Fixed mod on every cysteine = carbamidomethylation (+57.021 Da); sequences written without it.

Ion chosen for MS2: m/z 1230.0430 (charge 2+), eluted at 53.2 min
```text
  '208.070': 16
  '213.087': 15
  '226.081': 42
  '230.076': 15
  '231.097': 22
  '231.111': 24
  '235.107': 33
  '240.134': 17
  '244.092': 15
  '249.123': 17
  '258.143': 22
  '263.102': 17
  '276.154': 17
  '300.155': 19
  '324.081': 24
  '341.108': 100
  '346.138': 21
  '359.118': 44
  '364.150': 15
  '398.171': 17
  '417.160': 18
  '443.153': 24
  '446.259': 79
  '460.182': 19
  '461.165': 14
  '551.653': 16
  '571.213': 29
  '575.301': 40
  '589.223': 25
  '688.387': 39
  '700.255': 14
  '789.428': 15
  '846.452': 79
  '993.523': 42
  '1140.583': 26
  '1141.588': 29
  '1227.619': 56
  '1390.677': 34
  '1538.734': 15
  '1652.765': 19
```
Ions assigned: 276.154 y2 +EK | 446.259 y4 +GL | 575.301 y5 +E | 688.387 y6 +L | 789.428 y7 +T | 846.452 y8 +G | 993.523 y9 +F | 1140.583 y10 +F | 1227.619 y11 +S | 1390.677 y12 +Y | 1652.765 y14 +DF | 244.092 b2 +EN | 359.118 b3 +D | 258.143 y2-H2O | 226.081 b2-H2O | 341.108 b3-H2O | 589.223 b5-H2O | 213.087 int(TE-H2O) | 230.076 int(ND) | 231.097 int(TE) | 231.111 int(FT-H2O) | 235.107 int(SF) | 249.123 int(FT) | 263.102 int(DF) | 300.155 int(LEG) | 346.138 int(DFT-H2O) | 364.150 int(DFT) | 398.171 int(FYS) | 417.160 int(TEAD) | 1141.588 y10 isotope
Match: ENDFTEADFYSFFGTLEGLEK
Confidence in the match: firm, 99%
Modified residues: none
Molecular formula: C113H155N23O39
Calculated monoisotopic mass: 2458.0853 Da
Error: -5.6 ppm
Protein: Tetracyclin repressor-like C-terminal domain-containing protein (Fjoh_0063, A5FNW4)
Protein positions: 37-57
Organism: Flavobacterium johnsoniae
Order taken from the database: E1-N2, F4-A7, D8-F9, G18-L19, E20-K21

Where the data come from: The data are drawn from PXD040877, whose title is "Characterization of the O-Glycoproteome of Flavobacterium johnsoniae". Taxonomy: Flavobacterium johnsoniae UW101. Protease used: trypsin. The instrument was Orbitrap Fusion Lumos.